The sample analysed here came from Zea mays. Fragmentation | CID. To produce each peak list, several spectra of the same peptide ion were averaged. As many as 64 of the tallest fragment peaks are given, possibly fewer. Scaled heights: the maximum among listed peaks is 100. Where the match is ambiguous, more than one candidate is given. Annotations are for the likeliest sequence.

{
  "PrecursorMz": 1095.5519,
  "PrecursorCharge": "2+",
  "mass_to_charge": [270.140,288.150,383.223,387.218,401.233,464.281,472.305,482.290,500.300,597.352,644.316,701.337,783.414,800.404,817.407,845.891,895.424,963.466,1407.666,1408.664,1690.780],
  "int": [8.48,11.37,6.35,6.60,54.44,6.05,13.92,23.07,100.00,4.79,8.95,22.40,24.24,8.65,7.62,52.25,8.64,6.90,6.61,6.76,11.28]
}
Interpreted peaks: {"644.32": "y6+", "701.34": "y7+ +G", "800.40": "y8+ +V", "963.47": "y9+ +Y", "1407.67": "y13+", "1690.78": "y16+ +PGE", "845.89": "y16++", "895.42": "y17++ +V", "288.15": "b3+ +STV", "401.23": "b4+ +L", "500.30": "b5+ +V", "597.35": "b6+ +P", "783.41": "b8+ +GE", "270.14": "b3-H2O+", "383.22": "b4-H2O+", "482.29": "b5-H2O+", "472.31": "a5+", "1408.66": "y13+ iso1"}
Peptide: STVLVPGEPEAFYVGPPSSEK
Confidence in the match: probable
Theoretical neutral mass: 2189.0892 Da | Stretches of unproven order: S1-V3, G7-E8, P9-F12, P16-K21